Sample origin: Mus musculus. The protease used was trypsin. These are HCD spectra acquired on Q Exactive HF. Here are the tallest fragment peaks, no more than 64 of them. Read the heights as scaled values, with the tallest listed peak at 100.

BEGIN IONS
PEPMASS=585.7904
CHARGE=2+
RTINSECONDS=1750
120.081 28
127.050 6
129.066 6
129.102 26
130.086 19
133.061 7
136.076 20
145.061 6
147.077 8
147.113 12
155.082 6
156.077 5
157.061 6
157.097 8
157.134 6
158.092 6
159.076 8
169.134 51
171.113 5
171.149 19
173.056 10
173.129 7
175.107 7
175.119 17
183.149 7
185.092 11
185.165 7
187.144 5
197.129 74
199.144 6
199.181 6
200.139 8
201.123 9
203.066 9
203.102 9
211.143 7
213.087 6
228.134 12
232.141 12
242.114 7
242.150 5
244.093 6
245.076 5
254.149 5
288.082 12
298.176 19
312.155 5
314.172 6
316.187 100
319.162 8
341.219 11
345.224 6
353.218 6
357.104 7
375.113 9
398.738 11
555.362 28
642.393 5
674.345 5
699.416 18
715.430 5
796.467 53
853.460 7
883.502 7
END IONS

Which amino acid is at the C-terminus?
R (arginine).

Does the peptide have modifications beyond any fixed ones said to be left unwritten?
Yes (deamidation on N1).

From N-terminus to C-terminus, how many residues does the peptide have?
Peptide length = 12 residues.

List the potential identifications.
N[Deamidated]GDSPGSPIIGR
Probability: 98%

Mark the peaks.
145.061	a2
158.092	y1-NH3
173.056	b2
175.119	y1
232.141	y2
242.114	internal SPG
288.082	b3
298.176	internal SPI
345.224	y3
357.104	b4-H2O
375.113	b4
398.738	y8++
555.362	y5
642.393	y6
699.416	y7
796.467	y8
883.502	y9

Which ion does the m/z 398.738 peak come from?
mz=398.738; ion=y8++; description=the last 8 residues (PGSPIIGR), charge 2+

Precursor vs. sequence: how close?
The theoretical value, m/z 585.7911, yields a relative error of -1.2 ppm.

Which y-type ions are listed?
y1, y2, y3, y5, y6, y7, y8 and y9.